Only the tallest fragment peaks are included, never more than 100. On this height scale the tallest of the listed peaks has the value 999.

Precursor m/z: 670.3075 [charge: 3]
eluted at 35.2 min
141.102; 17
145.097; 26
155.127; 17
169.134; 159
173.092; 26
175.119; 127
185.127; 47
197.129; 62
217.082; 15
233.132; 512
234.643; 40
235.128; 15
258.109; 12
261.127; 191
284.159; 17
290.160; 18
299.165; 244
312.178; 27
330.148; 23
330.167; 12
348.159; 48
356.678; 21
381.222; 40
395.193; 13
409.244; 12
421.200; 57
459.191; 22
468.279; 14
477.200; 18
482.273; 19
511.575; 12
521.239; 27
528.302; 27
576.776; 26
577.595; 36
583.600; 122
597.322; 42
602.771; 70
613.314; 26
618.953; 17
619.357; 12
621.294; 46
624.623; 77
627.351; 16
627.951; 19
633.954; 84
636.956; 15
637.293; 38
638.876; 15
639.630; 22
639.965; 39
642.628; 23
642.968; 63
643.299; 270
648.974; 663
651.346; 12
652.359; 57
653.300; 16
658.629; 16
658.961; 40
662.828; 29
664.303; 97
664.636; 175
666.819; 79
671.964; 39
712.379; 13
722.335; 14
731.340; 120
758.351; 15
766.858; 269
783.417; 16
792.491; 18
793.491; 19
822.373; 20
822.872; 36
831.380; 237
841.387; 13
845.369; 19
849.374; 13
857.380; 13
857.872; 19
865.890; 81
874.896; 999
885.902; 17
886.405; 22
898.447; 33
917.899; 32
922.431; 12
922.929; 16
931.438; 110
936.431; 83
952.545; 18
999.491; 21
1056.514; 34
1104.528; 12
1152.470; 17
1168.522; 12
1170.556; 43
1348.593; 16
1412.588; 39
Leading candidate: M(+15.99)LSEAEKYAEEDERHR
Assignment confidence: confident, 99%
PTMs: oxidation on M1
Molecular formula: C82H129N25O32S
Theoretical neutral mass: 2007.8956 Da
Precursor mass error: +2.5 ppm
Cleavages seen: 14 of 15
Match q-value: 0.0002
From protein: Heat shock protein 68 (Hsp68, O97125)
Organism: Drosophila melanogaster
What each peak is:
  175.119 y1
  197.129 b2-64
  217.082 internal SE
  233.132 a2
  234.643 y3^2+
  261.127 b2
  284.159 b3-64
  290.160 y4-18^2+
  299.165 y4^2+
  312.178 y2
  330.148 b3-18
  330.167 internal LSE
  348.159 b3
  356.678 y5^2+
  421.200 y6^2+
  459.191 b4-18
  468.279 y3
  477.200 b4
  521.239 y8^2+
  583.600 y14^3+
  597.322 y4
  602.771 y9^2+
  621.294 y15^3+
  648.974 prec-64^3+
  664.303 prec-18^3+
  664.636 prec-17^3+
  666.819 y10^2+
  722.335 y11-18^2+
  731.340 y11^2+
  758.351 y12-17^2+
  766.858 y12^2+
  822.373 y13-18^2+
  822.872 y13-17^2+
  831.380 y13^2+
  841.387 y6
  849.374 b14^2+
  865.890 y14-18^2+
  874.896 y14^2+
  917.899 b15^2+
  922.431 y15-18^2+
  922.929 y15-17^2+
  931.438 y15^2+
  1104.528 b10-64
  1168.522 b10
  1348.593 b12-64
  1412.588 b12

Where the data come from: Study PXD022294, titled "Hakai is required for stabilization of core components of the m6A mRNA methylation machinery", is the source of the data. organism=Drosophila melanogaster. Recorded for this sample: strain: S2R+; material: cells; silac mix: Hakai knockdown (heavy) vs lacZ control knockdown (light), forward. The digest was prepared with trypsin. Run on Q Exactive Plus, fragmented with HCD.